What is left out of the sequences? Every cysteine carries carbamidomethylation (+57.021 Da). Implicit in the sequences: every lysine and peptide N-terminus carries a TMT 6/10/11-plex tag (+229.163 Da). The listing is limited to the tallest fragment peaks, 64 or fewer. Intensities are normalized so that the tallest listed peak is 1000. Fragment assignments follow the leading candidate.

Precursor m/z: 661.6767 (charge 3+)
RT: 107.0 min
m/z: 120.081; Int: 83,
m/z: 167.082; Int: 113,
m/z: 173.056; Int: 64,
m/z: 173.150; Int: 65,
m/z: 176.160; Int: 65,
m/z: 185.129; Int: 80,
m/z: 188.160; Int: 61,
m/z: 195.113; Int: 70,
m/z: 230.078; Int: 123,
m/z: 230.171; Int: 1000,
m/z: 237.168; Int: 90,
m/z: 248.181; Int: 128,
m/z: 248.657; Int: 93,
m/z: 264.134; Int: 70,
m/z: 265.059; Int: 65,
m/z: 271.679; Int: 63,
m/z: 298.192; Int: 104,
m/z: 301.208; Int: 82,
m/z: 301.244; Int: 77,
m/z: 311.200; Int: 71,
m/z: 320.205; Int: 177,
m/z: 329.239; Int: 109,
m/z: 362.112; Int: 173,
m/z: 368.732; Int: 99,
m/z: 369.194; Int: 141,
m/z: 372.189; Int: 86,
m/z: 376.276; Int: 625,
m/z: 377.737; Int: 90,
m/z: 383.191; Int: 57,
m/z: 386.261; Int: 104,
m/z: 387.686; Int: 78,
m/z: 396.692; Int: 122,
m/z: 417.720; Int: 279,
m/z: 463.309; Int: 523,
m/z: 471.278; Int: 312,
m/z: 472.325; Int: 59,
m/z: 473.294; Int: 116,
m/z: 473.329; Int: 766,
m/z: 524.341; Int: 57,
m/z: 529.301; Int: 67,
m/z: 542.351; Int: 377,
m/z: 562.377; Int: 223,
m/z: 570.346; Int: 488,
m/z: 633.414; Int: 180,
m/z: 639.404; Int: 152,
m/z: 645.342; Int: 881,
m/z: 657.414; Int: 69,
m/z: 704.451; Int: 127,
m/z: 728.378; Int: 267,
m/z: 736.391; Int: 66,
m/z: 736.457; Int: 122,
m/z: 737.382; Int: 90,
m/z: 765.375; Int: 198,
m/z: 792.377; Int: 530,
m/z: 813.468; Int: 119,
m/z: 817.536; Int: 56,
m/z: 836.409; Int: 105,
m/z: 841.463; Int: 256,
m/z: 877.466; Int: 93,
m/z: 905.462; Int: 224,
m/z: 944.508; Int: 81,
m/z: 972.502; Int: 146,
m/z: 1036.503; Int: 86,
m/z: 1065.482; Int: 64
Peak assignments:
ion	m/z
y1 +K	376.276
y2 +P	473.329
y2 2+	237.168
y4 +PS(+79.97)	737.382
y4 2+	369.194
y5 2+ +P	417.720
b1 +V	329.239
b2 +G	386.261
b3 +S	473.294
b5 +GD	645.342
b6 +M(+15.99)	792.377
b7 +L	905.462
b8 +M	1036.503
y3-H3PO4	542.351
y3-H3PO4 2+	271.679
y4-H3PO4	639.404
y4-H3PO4 2+	320.205
y5-H3PO4	736.457
y5-H3PO4 2+	368.732
b6-CH4SO	728.378
b7-CH4SO	841.463
b8-CH4SO	972.502
a1	301.244
a7	877.466
GD internal	173.056
PP internal	195.113
PS(+79.97) internal	265.059
PPS(+79.97) internal	362.112
cleaved tag	230.171
Best hit: VGSGDM(+15.99)LMLPPS(+79.97)PK (99%)
Modifications: oxidation on M6 and phosphorylation on S12
Elemental formula: C78[13C]8H146N17[15N]2O27PS2
Share of listed intensity explained: 62%
Bond coverage: 11 of 13
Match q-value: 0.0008
Protein: Brefeldin A-inhibited guanine nucleotide-exchange protein 3 (Arfgef3, Q3UGY8)
Location: 1973-1986

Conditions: In terms of species, the sample is from Mus musculus. Conditions of this sample: material: cultured cortical neurons; time: 14-15 days in vitro; medium: Basal Medium Eagle with B-27, FBS, glucose, L-glutamine; extract: phosphopeptide enrichment; mixed conditions: control vector (channels 126-128C) and Slk knockdown shRNA (channels 129N-131). enzyme=trypsin. Instrument: Q Exactive; fragmentation: HCD.